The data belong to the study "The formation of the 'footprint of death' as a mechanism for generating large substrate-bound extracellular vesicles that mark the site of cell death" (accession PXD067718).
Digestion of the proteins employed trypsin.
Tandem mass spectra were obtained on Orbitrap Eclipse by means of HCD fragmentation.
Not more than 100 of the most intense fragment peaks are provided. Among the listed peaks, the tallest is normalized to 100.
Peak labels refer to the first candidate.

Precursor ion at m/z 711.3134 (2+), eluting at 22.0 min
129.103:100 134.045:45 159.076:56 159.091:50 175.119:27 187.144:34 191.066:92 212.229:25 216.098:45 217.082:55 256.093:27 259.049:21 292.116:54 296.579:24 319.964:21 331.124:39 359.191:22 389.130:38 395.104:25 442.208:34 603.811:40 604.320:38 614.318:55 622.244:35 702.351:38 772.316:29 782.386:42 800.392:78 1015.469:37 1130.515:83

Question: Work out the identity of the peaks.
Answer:
y1 +D: 134.045
y2 +G: 191.066
y3 +T: 292.116
b3 +KTE: 359.191
b6 +PSA: 614.318
b7 +W: 800.392
b9 +SQ: 1015.469
b10 +D: 1130.515
y4-H2O: 389.130
b7-H2O: 782.386
int(SA): 159.076
int(SQ): 216.098
int(DT): 217.082
int(SQD): 331.124
int(PSAW): 442.208
Imm-W: 159.091

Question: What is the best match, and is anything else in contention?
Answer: KTEPSAWSQDTGD, confident

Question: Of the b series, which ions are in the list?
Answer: b3, b6, b7, b9 and b10.